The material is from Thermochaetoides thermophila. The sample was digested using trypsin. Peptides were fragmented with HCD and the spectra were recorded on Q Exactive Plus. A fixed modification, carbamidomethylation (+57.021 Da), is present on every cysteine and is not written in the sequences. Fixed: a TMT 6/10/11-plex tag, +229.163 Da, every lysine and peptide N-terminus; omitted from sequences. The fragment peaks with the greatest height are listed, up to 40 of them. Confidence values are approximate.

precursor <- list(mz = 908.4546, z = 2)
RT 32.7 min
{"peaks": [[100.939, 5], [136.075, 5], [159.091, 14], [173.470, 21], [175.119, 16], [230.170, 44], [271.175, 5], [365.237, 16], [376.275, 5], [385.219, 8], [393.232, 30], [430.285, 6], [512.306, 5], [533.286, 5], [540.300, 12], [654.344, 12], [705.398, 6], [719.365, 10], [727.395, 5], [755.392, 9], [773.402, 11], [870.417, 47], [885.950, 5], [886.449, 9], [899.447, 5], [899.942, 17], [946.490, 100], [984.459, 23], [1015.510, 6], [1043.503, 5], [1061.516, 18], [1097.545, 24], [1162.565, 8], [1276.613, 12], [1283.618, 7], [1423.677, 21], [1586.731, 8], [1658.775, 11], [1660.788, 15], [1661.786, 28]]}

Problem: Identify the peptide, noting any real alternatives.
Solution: {"YFNTN[Deamidated]NIWMNLR": "near certain, 99%"}

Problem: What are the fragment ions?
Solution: {"136.075": "immonium Y", "159.091": "immonium W", "175.119": "y1", "230.170": "tag ion", "271.175": "y2-NH3", "365.237": "a1", "385.219": "y3-NH3", "393.232": "b1", "512.306": "a2", "533.286": "y4", "540.300": "b2", "654.344": "b3", "719.365": "y5", "727.395": "a4", "755.392": "b4", "870.417": "b5", "899.447": "p-H2O(2+)", "899.942": "p-NH3(2+)", "946.490": "y7", "984.459": "b6", "1061.516": "y8", "1097.545": "b7", "1162.565": "y9", "1276.613": "y10", "1283.618": "b8", "1423.677": "y11"}

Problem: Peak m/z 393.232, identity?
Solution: m/z 393.232, ion b1, the first residue (Y), charge 1+.

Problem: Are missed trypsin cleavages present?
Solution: None.

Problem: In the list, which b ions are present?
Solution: b1, b2, b3, b4, b5, b6, b7 and b8.